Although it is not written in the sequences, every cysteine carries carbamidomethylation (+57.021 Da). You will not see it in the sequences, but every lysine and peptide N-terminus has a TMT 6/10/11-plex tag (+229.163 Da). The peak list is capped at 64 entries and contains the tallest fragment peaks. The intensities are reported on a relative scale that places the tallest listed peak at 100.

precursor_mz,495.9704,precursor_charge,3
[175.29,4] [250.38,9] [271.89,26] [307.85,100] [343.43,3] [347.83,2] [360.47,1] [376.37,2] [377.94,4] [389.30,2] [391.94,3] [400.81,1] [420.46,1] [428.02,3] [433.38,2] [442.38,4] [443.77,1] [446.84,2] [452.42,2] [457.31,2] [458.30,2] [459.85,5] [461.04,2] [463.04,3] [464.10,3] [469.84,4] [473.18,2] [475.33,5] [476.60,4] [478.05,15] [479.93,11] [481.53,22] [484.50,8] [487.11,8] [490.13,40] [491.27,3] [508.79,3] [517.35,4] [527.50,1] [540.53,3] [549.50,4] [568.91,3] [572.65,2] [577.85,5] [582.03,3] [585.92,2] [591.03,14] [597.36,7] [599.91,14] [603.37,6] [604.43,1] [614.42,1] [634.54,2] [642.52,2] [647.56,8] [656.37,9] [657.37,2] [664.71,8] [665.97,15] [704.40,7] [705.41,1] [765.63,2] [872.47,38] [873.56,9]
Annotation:
ion	m/z
b2++	250.38
b3++	307.85
b5++	391.94
b6++	442.38
b8++	549.50
b9-H2O++	591.03
b3-NH3+	597.36
b9++	599.91
y5+	603.37
y5+ M+1	604.43
b10++	656.37
y6+	704.40
y6+ M+1	705.41
y8+	872.47
y8+ M+1	873.56
Plausible peptides:
* LRDPATITTLR (0.99)
Formula: C62[13C]4H117N18[15N]O19; Calculated monoisotopic mass: 1484.8878 Da; Precursor mass error: +1.1 ppm; Share of listed intensity explained: 47%; Bond coverage: 7 of 10; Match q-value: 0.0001; Source protein: Serine/threonine-protein phosphatase 2A 55 kDa regulatory subunit B beta isoform (Ppp2r2b, Q6ZWR4); Residues: 139-149; Protein's organism: Mus musculus; Observed mass: 1484.889 Da

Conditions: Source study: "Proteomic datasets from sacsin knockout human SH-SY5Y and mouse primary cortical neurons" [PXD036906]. The sample comes from Mus musculus. The protein sample was treated with trypsin for digestion. The technique used to fragment the peptides was CID. Fragment masses are of low resolution, good to about 0.5 m/z.